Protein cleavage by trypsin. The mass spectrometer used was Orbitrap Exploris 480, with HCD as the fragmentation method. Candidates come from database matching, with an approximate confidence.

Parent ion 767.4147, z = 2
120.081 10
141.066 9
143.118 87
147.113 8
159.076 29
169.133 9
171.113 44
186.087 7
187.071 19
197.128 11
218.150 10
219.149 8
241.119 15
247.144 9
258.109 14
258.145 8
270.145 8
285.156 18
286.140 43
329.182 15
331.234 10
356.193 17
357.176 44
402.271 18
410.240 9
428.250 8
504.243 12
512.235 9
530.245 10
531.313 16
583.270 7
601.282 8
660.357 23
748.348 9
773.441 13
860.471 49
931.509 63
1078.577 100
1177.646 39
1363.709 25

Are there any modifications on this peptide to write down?
Yes, this peptide has deamidation on N3.

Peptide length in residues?
It contains 15 residues.

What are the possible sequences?
AVN[+0.9840]AVFASIEEALAK (very high)

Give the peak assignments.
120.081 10 F immonium
141.066 9 internal-AS-H2O
143.118 87 a(2)+
147.113 8 y(1)+
159.076 29 internal-AS
169.133 9 ?
171.113 44 b(2)+
186.087 7 ?
187.071 19 internal-N[+0.9840]A
197.128 11 ?
218.150 10 y(2)+
219.149 8 internal-VF-CO
241.119 15 ?
247.144 9 internal-VF
258.109 14 ?
258.145 8 a(3)+
270.145 8 ?
285.156 18 ?
286.140 43 b(3)+
329.182 15 a(4)+
331.234 10 y(3)+
356.193 17 ?
357.176 44 b(4)+
402.271 18 y(4)+
410.240 9 ?
428.250 8 ?
504.243 12 ?
512.235 9 ?
530.245 10 ?
531.313 16 y(5)+
583.270 7 ?
601.282 8 ?
660.357 23 y(6)+
748.348 9 ?
773.441 13 y(7)+
860.471 49 y(8)+
931.509 63 y(9)+
1078.577 100 y(10)+
1177.646 39 y(11)+
1363.709 25 y(13)+

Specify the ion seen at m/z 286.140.
The ion b(3)+ gives the peak at m/z 286.140; it corresponds to the first 3 residues (AVN), charge 1+.

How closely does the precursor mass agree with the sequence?
The theoretical value, m/z 767.4116, yields a relative error of +4.1 ppm.